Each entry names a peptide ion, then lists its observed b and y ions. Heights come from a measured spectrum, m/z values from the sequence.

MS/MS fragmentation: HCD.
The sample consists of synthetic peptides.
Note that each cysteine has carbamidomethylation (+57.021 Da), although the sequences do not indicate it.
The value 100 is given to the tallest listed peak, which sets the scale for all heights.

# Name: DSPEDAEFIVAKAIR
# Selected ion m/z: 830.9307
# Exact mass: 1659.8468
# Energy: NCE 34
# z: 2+
175.12, 43 [y1]
203.07, 7 [b2]
288.20, 11 [y2]
300.12, 2 [b3]
359.24, 25 [y3]
385.77, 2 [y7++]
429.16, 10 [b4]
459.30, 5 [y8++]
487.34, 18 [y4]
523.82, 2 [y9++]
544.19, 5 [b5]
558.37, 48 [y5]
615.23, 11 [b6]
616.85, 14 [y11++]
657.44, 70 [y6]
681.37, 8 [y12++]
729.90, 100 [y13++]
744.27, 8 [b7]
770.52, 56 [y7]
773.42, 23 [y14++]
891.34, 4 [b8]
917.59, 67 [y8]
1004.42, 2 [b9]
1046.64, 47 [y9]
1103.49, 1 [b10]
1117.67, 26 [y10]
1232.70, 27 [y11]
1361.74, 10 [y12]
1458.80, 3 [y13]
$$$$

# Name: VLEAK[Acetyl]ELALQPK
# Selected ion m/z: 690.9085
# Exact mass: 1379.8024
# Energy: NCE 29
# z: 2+
147.11, 5 [y1]
213.16, 74 [b2]
244.17, 100 [y2]
342.20, 28 [b3]
372.22, 23 [y3]
413.24, 15 [b4]
484.79, 14 [y8++]
485.31, 25 [y4]
520.31, 9 [y9++]
556.35, 46 [y5]
583.34, 11 [b5]
584.83, 6 [y10++]
641.37, 10 [y11++]
669.43, 45 [y6]
712.39, 10 [b6]
798.47, 74 [y7]
825.47, 7 [b7]
896.51, 13 [b8]
968.58, 44 [y8]
1009.59, 6 [b9]
1039.61, 62 [y9]
1137.65, 2 [b10]
1168.66, 63 [y10]
1281.74, 3 [y11]
$$$$

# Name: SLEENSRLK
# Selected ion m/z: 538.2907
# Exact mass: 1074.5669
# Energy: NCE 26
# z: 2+
147.11, 10 [y1]
201.12, 57 [b2]
260.20, 5 [y2]
330.17, 16 [b3]
373.71, 5 [y6++]
408.70, 1 [b7++]
416.30, 4 [y3]
438.23, 70 [y7++]
459.21, 5 [b4]
465.24, 1 [b8++]
494.77, 22 [y8++]
503.33, 12 [y4]
617.37, 33 [y5]
746.42, 54 [y6]
816.38, 9 [b7]
875.46, 100 [y7]
929.47, 15 [b8]
$$$$

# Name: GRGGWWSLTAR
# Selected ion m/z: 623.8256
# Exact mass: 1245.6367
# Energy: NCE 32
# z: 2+
175.12, 100 [y1]
214.13, 39 [b2]
246.16, 13 [y2]
271.15, 7 [b3]
328.17, 4 [b4]
347.20, 15 [y3]
394.19, 7 [b7++]
460.29, 12 [y4]
501.25, 11 [b9++]
514.25, 9 [b5]
547.32, 55 [y5]
595.31, 6 [y10++]
700.33, 18 [b6]
733.40, 71 [y6]
787.36, 28 [b7]
900.45, 31 [b8]
919.48, 14 [y7]
976.50, 19 [y8]
1001.50, 21 [b9]
1033.52, 96 [y9]
1072.53, 26 [b10]
$$$$

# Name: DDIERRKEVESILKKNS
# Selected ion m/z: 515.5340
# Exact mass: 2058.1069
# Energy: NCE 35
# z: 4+
106.05, 50 [y1]
220.09, 6 [y2]
231.06, 11 [b2]
295.19, 39 [y5++]
348.19, 50 [y3]
351.73, 6 [y6++]
393.20, 6 [b6++]
395.25, 17 [y7++]
453.23, 22 [b11+++]
457.25, 6 [b7++]
476.28, 78 [y4]
521.77, 11 [b8++]
529.65, 17 [y13+++]
589.37, 56 [y5]
614.01, 22 [b15+++]
635.82, 44 [b10++]
652.03, 22 [b16+++]
679.34, 100 [b11++]
735.88, 56 [b12++]
792.42, 11 [b13++]
856.47, 11 [b14++]
$$$$

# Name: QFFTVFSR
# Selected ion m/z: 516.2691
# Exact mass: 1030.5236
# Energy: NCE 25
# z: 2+
175.12, 5 [y1]
254.65, 1 [y4++]
262.15, 20 [y2]
276.13, 22 [b2]
305.17, 3 [y5++]
378.71, 15 [y6++]
409.22, 96 [y3]
423.20, 8 [b3]
452.24, 1 [y7++]
508.29, 64 [y4]
609.34, 78 [y5]
756.40, 100 [y6]
903.47, 10 [y7]
$$$$

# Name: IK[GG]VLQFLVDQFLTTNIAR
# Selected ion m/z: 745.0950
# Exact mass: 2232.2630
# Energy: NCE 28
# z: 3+
175.12, 14 [y1]
246.16, 13 [y2]
356.23, 14 [b2]
359.24, 8 [y3]
422.26, 22 [b6++]
455.30, 9 [b3]
473.28, 22 [y4]
478.80, 36 [b7++]
528.33, 12 [b8++]
568.38, 7 [b4]
574.33, 36 [y5]
649.88, 13 [b10++]
675.38, 100 [y6]
696.44, 22 [b5]
723.41, 34 [b11++]
788.46, 97 [y7]
843.51, 67 [b6]
935.53, 53 [y8]
956.59, 48 [b7]
1055.66, 20 [b8]
1063.59, 19 [y9]
1170.69, 11 [b9]
1178.62, 41 [y10]
1277.68, 17 [y11]
1298.75, 16 [b10]
$$$$

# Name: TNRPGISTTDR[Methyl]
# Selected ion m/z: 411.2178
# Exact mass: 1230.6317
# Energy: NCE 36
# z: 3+
189.13, 100 [y1]
216.10, 3 [b2]
263.64, 3 [b5++]
304.16, 25 [y2]
372.20, 35 [b3]
405.21, 58 [y3]
506.26, 43 [y4]
508.78, 10 [y9++]
526.27, 94 [b5]
565.80, 23 [y10++]
593.29, 72 [y5]
639.36, 20 [b6]
706.37, 2 [y6]
763.39, 6 [y7]
860.45, 11 [y8]
$$$$

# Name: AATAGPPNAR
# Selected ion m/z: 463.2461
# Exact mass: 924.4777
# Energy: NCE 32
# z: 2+
143.08, 13 [b2]
175.12, 5 [y1]
244.13, 15 [b3]
277.66, 36 [y5++]
306.17, 10 [y6++]
341.69, 1 [y7++]
360.20, 1 [y3]
372.19, 1 [b5]
457.25, 22 [y4]
554.30, 59 [y5]
611.33, 100 [y6]
682.36, 38 [y7]
783.41, 17 [y8]
$$$$

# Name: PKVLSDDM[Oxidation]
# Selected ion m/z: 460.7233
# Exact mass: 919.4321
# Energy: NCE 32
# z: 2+
166.05, 100 [y1]
226.15, 38 [b2]
281.08, 29 [y2]
320.69, 3 [b6++]
325.22, 30 [b3]
378.20, 13 [b7++]
396.11, 5 [y3]
438.31, 15 [b4]
483.14, 11 [y4]
525.34, 4 [b5]
640.37, 8 [b6]
755.39, 18 [b7]
823.39, 4 [y7]
$$$$

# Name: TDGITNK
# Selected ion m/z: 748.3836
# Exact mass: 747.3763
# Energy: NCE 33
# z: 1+
147.11, 18 [y1]
217.08, 15 [b2]
261.16, 53 [y2]
274.10, 85 [b3]
362.20, 100 [y3]
387.19, 20 [b4]
475.29, 6 [y4]
488.24, 14 [b5]
532.31, 50 [y5]
602.28, 4 [b6]
647.34, 4 [y6]
$$$$

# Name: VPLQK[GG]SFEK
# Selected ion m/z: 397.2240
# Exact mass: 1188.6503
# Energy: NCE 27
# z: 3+
147.11, 29 [y1]
197.13, 12 [b2]
255.63, 1 [y4++]
276.16, 13 [y2]
310.21, 3 [b3]
376.70, 5 [y5++]
423.22, 20 [y3]
438.27, 4 [b4]
497.27, 9 [y7++]
510.26, 37 [y4]
545.80, 100 [y8++]
752.39, 23 [y5]
880.45, 27 [y6]
993.54, 15 [y7]
$$$$

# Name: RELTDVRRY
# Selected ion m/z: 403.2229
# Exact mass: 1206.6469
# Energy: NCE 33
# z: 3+
286.15, 3 [b2]
297.18, 100 [y4++]
338.18, 2 [y2]
399.24, 3 [b3]
461.76, 1 [y7++]
500.28, 2 [b4]
615.31, 42 [b5]
$$$$

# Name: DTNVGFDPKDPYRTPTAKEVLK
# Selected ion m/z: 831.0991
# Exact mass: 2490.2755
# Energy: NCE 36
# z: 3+
147.11, 36 [y1]
217.08, 37 [b2]
260.20, 38 [y2]
331.12, 72 [b3]
359.27, 21 [y3]
430.19, 20 [b4]
487.21, 9 [b5]
488.31, 13 [y4]
616.40, 5 [y5]
634.28, 3 [b6]
687.44, 2 [y6]
701.91, 100 [y12++]
749.31, 3 [b7]
759.42, 12 [y13++]
823.47, 3 [y14++]
852.40, 12 [b15++]
871.99, 91 [y15++]
885.54, 4 [y8]
929.51, 5 [y16++]
938.45, 3 [b17++]
986.59, 3 [y9]
1003.04, 6 [y17++]
1031.55, 32 [y18++]
1081.09, 6 [y19++]
1089.48, 11 [b10]
1138.11, 3 [y20++]
1402.81, 8 [y12]
$$$$